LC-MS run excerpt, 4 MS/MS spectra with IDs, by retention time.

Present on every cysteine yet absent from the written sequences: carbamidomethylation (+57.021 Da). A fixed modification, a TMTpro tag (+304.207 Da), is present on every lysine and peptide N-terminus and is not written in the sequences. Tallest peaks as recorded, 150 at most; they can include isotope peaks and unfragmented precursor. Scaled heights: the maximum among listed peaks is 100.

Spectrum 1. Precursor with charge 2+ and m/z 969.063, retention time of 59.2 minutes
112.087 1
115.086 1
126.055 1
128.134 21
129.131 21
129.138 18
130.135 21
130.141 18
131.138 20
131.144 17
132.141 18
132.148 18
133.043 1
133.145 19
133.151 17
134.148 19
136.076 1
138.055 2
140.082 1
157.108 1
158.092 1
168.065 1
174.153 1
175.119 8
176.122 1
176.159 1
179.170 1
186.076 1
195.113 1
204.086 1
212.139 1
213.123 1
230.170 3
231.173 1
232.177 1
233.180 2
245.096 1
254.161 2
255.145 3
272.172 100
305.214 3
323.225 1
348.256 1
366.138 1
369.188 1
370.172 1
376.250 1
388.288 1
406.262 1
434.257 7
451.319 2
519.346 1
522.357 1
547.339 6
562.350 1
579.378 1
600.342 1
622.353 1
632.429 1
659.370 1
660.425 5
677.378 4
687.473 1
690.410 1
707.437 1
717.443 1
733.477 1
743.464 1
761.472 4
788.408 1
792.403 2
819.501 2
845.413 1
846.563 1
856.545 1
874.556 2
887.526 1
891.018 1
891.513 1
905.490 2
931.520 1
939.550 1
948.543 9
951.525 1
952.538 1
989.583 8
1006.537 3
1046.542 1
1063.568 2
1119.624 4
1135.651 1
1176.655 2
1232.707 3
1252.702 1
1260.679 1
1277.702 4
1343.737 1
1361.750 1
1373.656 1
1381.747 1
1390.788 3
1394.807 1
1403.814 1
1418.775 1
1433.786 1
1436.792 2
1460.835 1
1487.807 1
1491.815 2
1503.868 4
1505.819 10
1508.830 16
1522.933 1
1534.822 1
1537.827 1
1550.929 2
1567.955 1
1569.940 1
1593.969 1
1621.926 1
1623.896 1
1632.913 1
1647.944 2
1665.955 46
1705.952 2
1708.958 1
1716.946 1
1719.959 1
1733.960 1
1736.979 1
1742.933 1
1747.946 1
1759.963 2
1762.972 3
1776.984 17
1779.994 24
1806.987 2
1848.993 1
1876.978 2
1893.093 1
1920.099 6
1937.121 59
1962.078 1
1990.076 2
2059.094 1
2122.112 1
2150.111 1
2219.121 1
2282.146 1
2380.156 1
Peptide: ELLTLDEKDPR
Estimated confidence: 99%
Runners-up: nothing close
Explained intensity: 77%
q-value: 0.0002
Measured neutral mass: 1936.111 Da
Fragment matches:
ion	m/z
y1	175.119
y2	272.172
y4	819.501
y5	948.543
y6	1063.568
y7	1176.655
y8	1277.702
y9	1390.788
y10	1503.868
b1	434.257
b2	547.339
b3	660.425
b4	761.472
b5	874.556
b6	989.583
b8	1550.929
b9	1665.955
y1-18	157.108
y1-17	158.092
y2-18	254.161
y2-17	255.145
y3-18	369.188
y3-17	370.172
y5-17	931.520
y6-17	1046.542
y8-17	1260.679
b4-18	743.464
b5-18	856.545
b9-18	1647.944
a1	406.262
a2	519.346
a3	632.429
a4	733.477
a5	846.563
a8	1522.933
precursor	1937.121
int EK	562.350
int DEK-18	659.370
int DEK	677.378
int DEKD	792.403
imm(R-17)	112.087
cleaved tag	305.214
reporter	128.134
reporter	129.131
reporter	129.138
reporter	130.135
reporter	130.141
reporter	131.138
reporter	131.144
reporter	132.141
reporter	132.148
reporter	133.145
reporter	133.151
reporter	134.148
y1 13C	176.122

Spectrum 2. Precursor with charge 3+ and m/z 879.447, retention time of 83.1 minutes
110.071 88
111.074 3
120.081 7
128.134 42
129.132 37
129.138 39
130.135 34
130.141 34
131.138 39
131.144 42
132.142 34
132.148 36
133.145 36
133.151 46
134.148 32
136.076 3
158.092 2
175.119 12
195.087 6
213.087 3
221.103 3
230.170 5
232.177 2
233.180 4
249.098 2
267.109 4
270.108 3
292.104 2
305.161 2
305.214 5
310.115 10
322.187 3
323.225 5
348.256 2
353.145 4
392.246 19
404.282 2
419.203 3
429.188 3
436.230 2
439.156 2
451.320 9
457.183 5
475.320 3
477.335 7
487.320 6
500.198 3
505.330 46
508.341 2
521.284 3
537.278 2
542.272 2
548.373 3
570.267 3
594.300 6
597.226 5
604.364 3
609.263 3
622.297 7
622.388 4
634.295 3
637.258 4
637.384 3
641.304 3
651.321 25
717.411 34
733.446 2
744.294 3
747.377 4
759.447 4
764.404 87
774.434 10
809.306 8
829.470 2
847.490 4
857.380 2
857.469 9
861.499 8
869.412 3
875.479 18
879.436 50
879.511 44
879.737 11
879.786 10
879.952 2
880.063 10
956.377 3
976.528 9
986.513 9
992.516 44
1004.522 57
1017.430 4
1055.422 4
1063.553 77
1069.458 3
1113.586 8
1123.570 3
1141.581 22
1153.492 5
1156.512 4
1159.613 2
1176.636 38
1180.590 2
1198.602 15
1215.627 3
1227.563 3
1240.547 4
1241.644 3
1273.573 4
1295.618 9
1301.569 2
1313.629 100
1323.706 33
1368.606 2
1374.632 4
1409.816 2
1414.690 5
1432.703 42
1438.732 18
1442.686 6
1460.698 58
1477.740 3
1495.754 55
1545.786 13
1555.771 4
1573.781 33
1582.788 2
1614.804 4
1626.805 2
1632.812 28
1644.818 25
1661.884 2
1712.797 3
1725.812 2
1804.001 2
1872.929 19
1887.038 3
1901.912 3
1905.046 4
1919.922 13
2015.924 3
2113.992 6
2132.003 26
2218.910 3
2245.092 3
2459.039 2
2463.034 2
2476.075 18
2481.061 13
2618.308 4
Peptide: SIPDGTEHGDFLALDLGGTNFR
Estimated confidence: 99%
Runners-up: nothing close
Explained intensity: 82%
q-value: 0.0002
Measured neutral mass: 2635.319 Da
Fragment matches:
ion	m/z
y1	175.119
y2	322.187
y3	436.230
y4	537.278
y5	594.300
y6	651.321
y7	764.404
y9	992.516
y10	1063.553
y11	1176.636
y12	1323.706
y13	1438.732
y14	1495.754
y15	1632.812
y18	1919.922
y20	2132.003
y21	2245.092
b1	392.246
b2	505.330
b4	717.411
b5	774.434
b6	875.479
b7	1004.522
b8	1141.581
b9	1198.602
b10	1313.629
b11	1460.698
b12	1573.781
b13	1644.818
b15	1872.929
y1-17	158.092
y2-17	305.161
y3-17	419.203
y6-17	634.295
y7-17	747.377
y11-17	1159.613
y14-18	1477.740
y15-18	1614.804
y18-18	1901.912
y20-18	2113.992
b2-18	487.320
b6-18	857.469
b7-18	986.513
b8-18	1123.570
b9-18	1180.590
b10-18	1295.618
b11-18	1442.686
b12-18	1555.771
b13-18	1626.805
a2	477.335
a6	847.490
a7	976.528
a8	1113.586
a11	1432.703
a12	1545.786
int HG	195.087
int PD	213.087
int EH-18	249.098
int EH	267.109
int PDG	270.108
int HGD	310.115
int EHGD	439.156
int HGDF	457.183
int PDGTE	500.198
int PDGTEH	637.258
imm(H)	110.071
imm(F)	120.081
cleaved tag	305.214
reporter	128.134
reporter	129.132
reporter	129.138
reporter	130.135
reporter	130.141
reporter	131.138
reporter	131.144
reporter	132.142
reporter	132.148
reporter	133.145
reporter	133.151
reporter	134.148
imm(H) 13C	111.074

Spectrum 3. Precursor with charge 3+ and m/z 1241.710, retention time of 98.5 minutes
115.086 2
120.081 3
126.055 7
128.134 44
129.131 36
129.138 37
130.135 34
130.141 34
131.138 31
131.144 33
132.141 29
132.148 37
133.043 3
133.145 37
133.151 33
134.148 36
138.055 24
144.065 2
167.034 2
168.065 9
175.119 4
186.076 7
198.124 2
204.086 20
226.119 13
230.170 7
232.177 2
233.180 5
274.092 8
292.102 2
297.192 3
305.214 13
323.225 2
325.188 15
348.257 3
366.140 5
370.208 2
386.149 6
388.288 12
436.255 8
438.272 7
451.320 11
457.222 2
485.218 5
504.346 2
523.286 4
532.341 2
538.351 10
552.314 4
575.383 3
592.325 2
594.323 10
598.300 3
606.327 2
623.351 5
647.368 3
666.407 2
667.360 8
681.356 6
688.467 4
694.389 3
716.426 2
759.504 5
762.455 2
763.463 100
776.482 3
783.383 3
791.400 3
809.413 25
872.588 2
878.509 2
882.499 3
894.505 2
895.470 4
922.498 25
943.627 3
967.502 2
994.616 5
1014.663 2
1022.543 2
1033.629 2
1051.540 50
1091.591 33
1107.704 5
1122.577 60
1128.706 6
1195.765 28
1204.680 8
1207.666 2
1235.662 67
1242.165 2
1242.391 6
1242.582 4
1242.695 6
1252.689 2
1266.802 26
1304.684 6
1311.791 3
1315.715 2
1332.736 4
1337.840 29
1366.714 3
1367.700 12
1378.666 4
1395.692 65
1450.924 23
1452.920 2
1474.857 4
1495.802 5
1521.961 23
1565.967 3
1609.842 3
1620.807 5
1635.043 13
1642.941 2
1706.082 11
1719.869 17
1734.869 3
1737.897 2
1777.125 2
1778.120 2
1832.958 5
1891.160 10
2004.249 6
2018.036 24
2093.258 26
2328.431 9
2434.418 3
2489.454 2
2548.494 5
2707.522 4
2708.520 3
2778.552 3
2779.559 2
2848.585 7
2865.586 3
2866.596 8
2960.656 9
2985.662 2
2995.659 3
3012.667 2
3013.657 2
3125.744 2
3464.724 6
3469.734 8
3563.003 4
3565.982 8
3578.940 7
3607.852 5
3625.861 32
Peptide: MSASQLEALCPQVINAALALAAKPQSK
Estimated confidence: 99%
Runners-up: nothing close
Explained intensity: 73%
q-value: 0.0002
Measured neutral mass: 3722.108 Da
Fragment matches:
ion	m/z
y1	451.320
y2	538.351
y3	666.407
y4	763.463
y5	1195.765
y6	1266.802
y7	1337.840
y8	1450.924
y9	1521.961
y10	1635.043
y11	1706.082
y12	1777.125
y13	1891.160
y14	2004.249
y17	2328.431
b1	436.255
b2	523.286
b3	594.323
b4	681.356
b5	809.413
b6	922.498
b7	1051.540
b8	1122.577
b9	1235.662
b10	1395.692
b12	1620.807
b13	1719.869
b14	1832.958
b16	2018.036
b23	2960.656
b5-18	791.400
b10-17	1378.666
a6	894.505
a9	1207.666
a10	1367.700
int PQ-28	198.124
int PQ	226.119
int PQV	325.188
int INAA	370.208
int CPQ	386.149
int PQVI	438.272
int CPQV	485.218
int AK	504.346
int PQVIN	552.314
int AAK	575.383
int PQVINA	623.351
int LAAK	688.467
imm(C(cam))	133.043
cleaved tag	305.214
reporter	128.134
reporter	129.131
reporter	129.138
reporter	130.135
reporter	130.141
reporter	131.138
reporter	131.144
reporter	132.141
reporter	132.148
reporter	133.145
reporter	133.151
reporter	134.148
y12 13C	1778.120

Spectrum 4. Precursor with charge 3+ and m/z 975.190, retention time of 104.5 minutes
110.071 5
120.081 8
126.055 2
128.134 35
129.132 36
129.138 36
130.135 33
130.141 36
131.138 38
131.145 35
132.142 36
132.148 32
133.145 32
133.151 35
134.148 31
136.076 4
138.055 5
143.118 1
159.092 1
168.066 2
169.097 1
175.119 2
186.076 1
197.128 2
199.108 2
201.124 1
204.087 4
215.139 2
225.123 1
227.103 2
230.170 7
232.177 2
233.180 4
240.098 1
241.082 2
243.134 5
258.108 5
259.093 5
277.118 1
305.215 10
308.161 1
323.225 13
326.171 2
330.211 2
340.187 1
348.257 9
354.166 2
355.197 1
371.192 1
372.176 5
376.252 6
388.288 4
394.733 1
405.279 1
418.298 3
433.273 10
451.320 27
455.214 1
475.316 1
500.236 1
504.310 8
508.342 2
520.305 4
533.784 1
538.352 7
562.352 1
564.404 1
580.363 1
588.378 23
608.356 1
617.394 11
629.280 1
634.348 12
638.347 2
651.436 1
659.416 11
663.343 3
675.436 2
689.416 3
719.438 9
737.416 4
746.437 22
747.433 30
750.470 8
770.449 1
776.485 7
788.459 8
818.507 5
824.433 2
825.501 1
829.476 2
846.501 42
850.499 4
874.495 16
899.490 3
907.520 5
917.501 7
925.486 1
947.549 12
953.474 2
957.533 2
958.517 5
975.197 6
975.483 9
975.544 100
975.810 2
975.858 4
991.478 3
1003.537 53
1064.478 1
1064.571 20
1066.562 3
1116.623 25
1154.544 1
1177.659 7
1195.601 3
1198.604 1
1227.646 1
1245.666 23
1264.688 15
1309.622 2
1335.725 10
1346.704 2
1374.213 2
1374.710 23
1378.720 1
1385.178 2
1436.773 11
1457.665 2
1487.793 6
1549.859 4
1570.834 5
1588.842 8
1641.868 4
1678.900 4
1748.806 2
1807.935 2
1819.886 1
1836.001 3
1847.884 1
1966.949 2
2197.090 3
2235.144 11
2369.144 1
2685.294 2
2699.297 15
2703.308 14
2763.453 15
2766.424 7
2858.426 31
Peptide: AQLEQELEELTASLFEEAHK
Estimated confidence: 99%
Runners-up: nothing close
Explained intensity: 73%
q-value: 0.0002
Measured neutral mass: 2922.548 Da
Fragment matches:
ion	m/z
y1	451.320
y2	588.378
y3	659.416
y3^2+	330.211
y4	788.459
y4^2+	394.733
y5	917.501
y6	1064.571
y7	1177.659
y8	1264.688
y9	1335.725
y10	1436.773
y11	1549.859
y12	1678.900
y13	1807.935
b1	376.252
b2	504.310
b3	617.394
b4	746.437
b5	874.495
b6	1003.537
b7	1116.623
b8	1245.666
b9	1374.710
b10	1487.793
b11	1588.842
y4-18	770.449
y5-18	899.490
b8-18	1227.646
b11-18	1570.834
b12-18	1641.868
a1	348.257
a5	846.501
a6	975.544
int LT-18	197.128
int SL	201.124
int LT	215.139
int LE-18	225.123
int EQ-18	240.098
int EE-18	241.082
int LE	243.134
int EQ	258.108
int EE	259.093
int FE	277.118
int ELE-18	354.166
int QLE	371.192
int ELE	372.176
int LEQE	500.236
imm(H)	110.071
imm(F)	120.081
cleaved tag	305.215
reporter	128.134
reporter	129.132
reporter	129.138
reporter	130.135
reporter	130.141
reporter	131.138
reporter	131.145
reporter	132.142
reporter	132.148
reporter	133.145
reporter	133.151
reporter	134.148
Further peaks fit a co-eluting peptide: TTTSEELEDMLESGNPAIFASGIIM[Oxidation]DSSISK/4 at m/z 975.24, with y2 538.352, b3 608.356, y3 651.436, b5 824.433, y5 825.501, b6 953.474, b7 1066.562, b8 1195.601

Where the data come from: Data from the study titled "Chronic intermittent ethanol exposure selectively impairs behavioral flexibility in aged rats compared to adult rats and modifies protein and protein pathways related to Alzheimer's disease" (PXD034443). Sample species: Rattus norvegicus. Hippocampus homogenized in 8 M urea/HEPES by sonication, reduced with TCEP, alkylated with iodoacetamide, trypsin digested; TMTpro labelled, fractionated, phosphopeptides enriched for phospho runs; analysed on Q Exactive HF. Recorded for this sample: material: hippocampus; time: aged (70 weeks old at start); tmt mix: ethanol gavage and water gavage rats; fraction: 23. The enzyme used for digestion was trypsin. Mass spectrometer: Q Exactive HF.